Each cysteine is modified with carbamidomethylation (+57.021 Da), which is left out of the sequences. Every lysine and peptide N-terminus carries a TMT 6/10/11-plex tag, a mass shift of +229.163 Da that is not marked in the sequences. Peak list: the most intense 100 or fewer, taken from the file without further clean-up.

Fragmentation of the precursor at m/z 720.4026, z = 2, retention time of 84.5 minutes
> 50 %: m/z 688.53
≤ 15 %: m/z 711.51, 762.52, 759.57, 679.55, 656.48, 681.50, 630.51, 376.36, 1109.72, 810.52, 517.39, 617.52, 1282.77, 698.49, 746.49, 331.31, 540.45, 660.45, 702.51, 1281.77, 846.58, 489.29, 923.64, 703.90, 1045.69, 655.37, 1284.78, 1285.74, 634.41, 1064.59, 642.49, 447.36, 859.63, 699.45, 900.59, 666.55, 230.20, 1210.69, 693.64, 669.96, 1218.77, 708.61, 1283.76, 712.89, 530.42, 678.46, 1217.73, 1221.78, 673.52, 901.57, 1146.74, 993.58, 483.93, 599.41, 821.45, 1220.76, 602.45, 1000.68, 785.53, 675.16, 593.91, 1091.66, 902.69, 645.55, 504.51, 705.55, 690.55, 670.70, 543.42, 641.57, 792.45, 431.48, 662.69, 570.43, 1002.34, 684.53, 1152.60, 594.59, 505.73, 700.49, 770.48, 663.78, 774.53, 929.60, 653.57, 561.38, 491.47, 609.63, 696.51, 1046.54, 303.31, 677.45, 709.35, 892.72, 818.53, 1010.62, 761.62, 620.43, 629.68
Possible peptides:
  TWLESM[+15.9949]AK (0.90)
Elemental formula: C59[13C]8H108N12[15N]2O18S | Theoretical neutral mass: 1438.7896 Da | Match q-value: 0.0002 | Protein: Dedicator of cytokinesis protein 10 (DOCK10, Q96BY6) | Residues: 1701-1708 | Order not shown by the fragments: T1-E4, S5-K8
What each peak is:
p-H2O^2	711.51
b4	759.57

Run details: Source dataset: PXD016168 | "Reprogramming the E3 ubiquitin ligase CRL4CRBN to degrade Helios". Source species: Homo sapiens. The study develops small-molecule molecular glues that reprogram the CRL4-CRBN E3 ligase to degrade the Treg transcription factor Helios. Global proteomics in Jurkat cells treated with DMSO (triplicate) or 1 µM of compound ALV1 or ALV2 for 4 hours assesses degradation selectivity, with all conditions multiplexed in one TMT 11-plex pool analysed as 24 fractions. Sample details: run type: fraction series; strain: Jurkat; material: cells; health: T-cell acute lymphoblastic leukemia cell line; time: 4 hours; tmt channels: vehicle (DMSO) x3, ALV1 1 µM, ALV2 1 µM; fraction: 20. The digesting enzyme was trypsin. Instrument used: Orbitrap Fusion Lumos. Fragmentation used: CID. Fragment tolerance: 0.5 m/z.